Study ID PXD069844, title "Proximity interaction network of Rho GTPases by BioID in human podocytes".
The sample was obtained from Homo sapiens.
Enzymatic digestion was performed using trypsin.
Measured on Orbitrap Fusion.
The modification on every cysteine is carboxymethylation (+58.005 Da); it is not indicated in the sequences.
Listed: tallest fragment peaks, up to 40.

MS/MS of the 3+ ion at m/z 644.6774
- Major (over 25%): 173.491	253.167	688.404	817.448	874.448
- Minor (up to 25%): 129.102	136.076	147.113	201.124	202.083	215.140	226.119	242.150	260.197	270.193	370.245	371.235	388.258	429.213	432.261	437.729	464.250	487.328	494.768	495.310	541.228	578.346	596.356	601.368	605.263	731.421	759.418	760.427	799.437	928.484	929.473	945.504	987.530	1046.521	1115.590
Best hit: LRPQTYDLQESNVQLK (99%)
Modifications: none
Calculated mass: 1931.0112 Da
Precursor error: -0.4 ppm
Bond coverage: 13 of 15
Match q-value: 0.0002
Taxon: Homo sapiens
Order not shown by the fragments: L1-R2, P3-Q4
Peak annotations: 874.448 = b7, 817.448 = y7, 688.404 = y6, 253.167 = b2-17, 987.530 = b8, 270.193 = b2, 136.076 = immonium Y, 596.356 = b5, 928.484 = y8-17, 605.263 = int. PQTYD, 945.504 = y8, 242.150 = int. LQ, 799.437 = y7-18, 464.250 = y8-18^2+, 260.197 = y2, 147.113 = y1, 487.328 = y4, 601.368 = y5, 388.258 = y3, 437.729 = b7^2+, 578.346 = b5-18, 129.102 = y1-18, 370.245 = y3-18, 226.119 = int. PQ, 202.083 = int. SN, 759.418 = b6, 495.310 = b4, 1115.590 = b9, 731.421 = a6, 371.235 = y3-17, 429.213 = b7-17^2+